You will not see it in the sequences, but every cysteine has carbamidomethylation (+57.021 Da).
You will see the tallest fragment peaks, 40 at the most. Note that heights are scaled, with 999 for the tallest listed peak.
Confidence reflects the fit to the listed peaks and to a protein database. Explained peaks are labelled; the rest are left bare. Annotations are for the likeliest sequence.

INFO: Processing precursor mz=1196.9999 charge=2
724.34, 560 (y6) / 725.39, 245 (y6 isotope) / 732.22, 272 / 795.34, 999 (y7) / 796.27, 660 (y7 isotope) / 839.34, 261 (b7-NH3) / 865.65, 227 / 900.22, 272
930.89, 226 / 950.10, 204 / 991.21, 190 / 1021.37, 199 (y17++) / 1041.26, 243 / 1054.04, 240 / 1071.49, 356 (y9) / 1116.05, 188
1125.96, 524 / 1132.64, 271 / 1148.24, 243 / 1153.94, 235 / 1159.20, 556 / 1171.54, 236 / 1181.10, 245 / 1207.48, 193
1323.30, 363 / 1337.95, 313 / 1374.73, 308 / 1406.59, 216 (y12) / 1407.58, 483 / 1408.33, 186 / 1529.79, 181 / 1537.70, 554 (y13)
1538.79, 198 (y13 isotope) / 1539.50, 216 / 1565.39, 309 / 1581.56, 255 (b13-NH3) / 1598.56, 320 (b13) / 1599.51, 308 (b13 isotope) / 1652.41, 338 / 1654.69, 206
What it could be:
#1 FFGM(+15.99)DNQMGDYYIAPAFM(+15.99)DK (fair, 80%)
#2 FFGMDNQM(+15.99)GDYYIAPAFM(+15.99)DK (speculative, 5%)
The fragments leave the site open.

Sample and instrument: Organism: Ceratopteris richardii. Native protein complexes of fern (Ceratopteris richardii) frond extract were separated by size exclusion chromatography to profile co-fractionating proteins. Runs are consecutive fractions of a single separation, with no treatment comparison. The sample was digested using trypsin. Analysis was carried out on Orbitrap Fusion. Fragment tolerance: 0.5 m/z.